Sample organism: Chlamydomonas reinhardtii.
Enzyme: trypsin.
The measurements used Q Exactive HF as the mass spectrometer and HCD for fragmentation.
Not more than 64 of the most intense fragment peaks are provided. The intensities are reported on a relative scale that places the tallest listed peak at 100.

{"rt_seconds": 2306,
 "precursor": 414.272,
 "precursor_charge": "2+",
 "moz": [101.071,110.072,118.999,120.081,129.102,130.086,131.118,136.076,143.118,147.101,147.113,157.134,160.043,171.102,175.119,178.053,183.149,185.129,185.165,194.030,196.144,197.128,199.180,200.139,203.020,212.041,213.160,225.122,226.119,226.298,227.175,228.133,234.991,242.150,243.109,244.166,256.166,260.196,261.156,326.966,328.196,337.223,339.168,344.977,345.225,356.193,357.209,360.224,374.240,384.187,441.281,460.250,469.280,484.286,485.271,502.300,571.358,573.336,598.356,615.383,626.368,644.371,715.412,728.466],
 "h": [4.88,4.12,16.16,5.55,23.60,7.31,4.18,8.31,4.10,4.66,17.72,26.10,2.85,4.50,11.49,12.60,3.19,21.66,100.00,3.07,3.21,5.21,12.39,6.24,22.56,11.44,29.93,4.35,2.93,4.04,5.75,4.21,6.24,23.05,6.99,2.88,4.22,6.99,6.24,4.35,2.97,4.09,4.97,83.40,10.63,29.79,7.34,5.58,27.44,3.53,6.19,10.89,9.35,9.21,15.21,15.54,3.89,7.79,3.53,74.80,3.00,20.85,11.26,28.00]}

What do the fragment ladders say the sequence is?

Neutral mass 826.529 Da (precursor m/z 414.272, 2+).

y fragments, read from the C-terminus, starting with one water and one proton (19.018):
y1 147.113: +128.095 = K
y2 260.196: +113.083 = L/I
y3 374.240: +114.044 = N
y4 502.300: +128.060 = Q
y5 615.383: +113.083 = L/I
y6 728.466: +113.083 = L/I
Taking the last y ion from MH+ leaves 99.07 = V

The matched peptide is VLLQNLK, calculated mass 826.528 Da. Caveat: nothing in these steps tells L from I.

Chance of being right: 0.99
Fragment ions: 101.07 is immonium Q; 129.10 is y1-H2O; 130.09 is y1-NH3; 147.11 is y1; 185.17 is a2; 213.16 is b2; 260.20 is y2; 356.19 is int LQN; 374.24 is y3; 469.28 is int LLQN; 484.29 is y4-H2O; 485.27 is y4-NH3; 502.30 is y4; 598.36 is y5-NH3; 615.38 is y5; 728.47 is y6